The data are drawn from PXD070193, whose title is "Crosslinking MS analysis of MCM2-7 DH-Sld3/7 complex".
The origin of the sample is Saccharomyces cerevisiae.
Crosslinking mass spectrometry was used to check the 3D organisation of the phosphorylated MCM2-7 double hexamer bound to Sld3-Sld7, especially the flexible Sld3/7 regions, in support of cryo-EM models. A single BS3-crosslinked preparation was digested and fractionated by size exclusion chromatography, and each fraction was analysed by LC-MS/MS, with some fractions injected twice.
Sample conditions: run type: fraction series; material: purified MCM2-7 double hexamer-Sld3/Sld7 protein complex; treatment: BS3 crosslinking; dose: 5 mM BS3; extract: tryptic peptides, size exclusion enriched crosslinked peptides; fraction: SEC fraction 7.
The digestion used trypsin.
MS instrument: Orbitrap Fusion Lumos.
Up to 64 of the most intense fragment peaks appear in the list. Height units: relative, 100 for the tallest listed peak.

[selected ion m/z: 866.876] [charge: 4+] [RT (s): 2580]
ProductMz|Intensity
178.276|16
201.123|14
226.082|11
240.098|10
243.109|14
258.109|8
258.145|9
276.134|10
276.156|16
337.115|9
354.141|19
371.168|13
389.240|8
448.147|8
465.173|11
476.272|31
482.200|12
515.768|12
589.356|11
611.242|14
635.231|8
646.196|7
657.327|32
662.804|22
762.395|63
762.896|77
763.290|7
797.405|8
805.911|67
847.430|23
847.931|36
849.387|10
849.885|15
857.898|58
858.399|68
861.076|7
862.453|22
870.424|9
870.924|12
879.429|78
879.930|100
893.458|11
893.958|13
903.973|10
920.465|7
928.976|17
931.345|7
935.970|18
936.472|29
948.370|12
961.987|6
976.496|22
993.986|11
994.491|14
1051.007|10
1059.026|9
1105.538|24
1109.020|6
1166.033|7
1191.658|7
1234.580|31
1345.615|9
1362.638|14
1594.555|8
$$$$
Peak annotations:
y8^2	515.768
y11^2 +PAD	657.327
y13^2 +PL	762.395
y14^2 +S	805.911
y15^2 +M[+15.9949]	879.429
y16^2 +I	935.970
b2 +FQ	276.134
b5 +DDE	635.231
b6 +Q	763.290
b8 +NA	948.370
y14-17^2	797.405
y15-64^2	847.430
y15-18^2	870.424
y15-17^2	870.924
y16-64^2	903.973
b8-17	931.345
int. AGE-18	240.098
int. NAG	243.109
int. AGE	258.109
int. QNAG	371.168
y13^2 M+1	762.896
y15-64^2 M+1	847.931
y15^2 M+1	879.930
y16^2 M+1	936.472
First choice: FQDDEQNAGEDDNDIM[+15.9949]SPLPADEEAELQRR via the M+1 peak (tentative); FQDDEQNAGEDDN[+0.9840]DIM[+15.9949]SPLPADEEAELQRR (tentative)
The extra dalton could be deamidation or an isotope peak.
Protein match: DNA replication licensing factor MCM3 (MCM3, P24279)
Protein's organism: Saccharomyces cerevisiae
Observed mass: 3463.475 Da (M+1 peak)